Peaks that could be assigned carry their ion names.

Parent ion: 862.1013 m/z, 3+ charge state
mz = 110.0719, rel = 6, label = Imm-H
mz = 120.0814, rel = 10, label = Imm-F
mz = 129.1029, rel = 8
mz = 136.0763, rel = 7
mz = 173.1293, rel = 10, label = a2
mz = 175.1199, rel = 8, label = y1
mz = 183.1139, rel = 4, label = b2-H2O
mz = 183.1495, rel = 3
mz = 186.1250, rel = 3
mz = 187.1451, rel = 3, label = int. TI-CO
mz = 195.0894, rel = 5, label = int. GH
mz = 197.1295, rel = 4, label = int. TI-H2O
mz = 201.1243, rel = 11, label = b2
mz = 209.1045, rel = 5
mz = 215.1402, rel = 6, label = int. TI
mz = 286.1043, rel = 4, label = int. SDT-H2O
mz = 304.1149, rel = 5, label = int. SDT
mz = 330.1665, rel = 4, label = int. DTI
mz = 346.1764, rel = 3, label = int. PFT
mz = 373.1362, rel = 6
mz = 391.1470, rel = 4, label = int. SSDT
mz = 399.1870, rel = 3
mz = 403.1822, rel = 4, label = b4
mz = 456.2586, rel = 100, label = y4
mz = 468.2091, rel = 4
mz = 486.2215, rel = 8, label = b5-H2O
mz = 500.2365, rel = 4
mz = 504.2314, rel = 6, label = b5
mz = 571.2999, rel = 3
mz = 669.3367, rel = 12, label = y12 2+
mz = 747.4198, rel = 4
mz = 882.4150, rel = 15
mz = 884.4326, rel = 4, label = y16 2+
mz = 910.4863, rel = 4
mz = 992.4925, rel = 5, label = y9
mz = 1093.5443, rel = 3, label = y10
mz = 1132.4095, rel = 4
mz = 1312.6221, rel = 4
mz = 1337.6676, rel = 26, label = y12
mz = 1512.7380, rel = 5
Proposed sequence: LSSDTITVETSLPFTGHNIDPPSR
Confidence: good
Formula: C112H178N30O40
Precursor error: +0.2 ppm
Intensity explained: 75%
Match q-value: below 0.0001
Order not fixed by the main ion series: L1-S2, S3-D4, I6-V8, E9-L12, P13-F14, G16-D20, P21-S23

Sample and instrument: The enzyme used for digestion was trypsin. Fragmentation: HCD.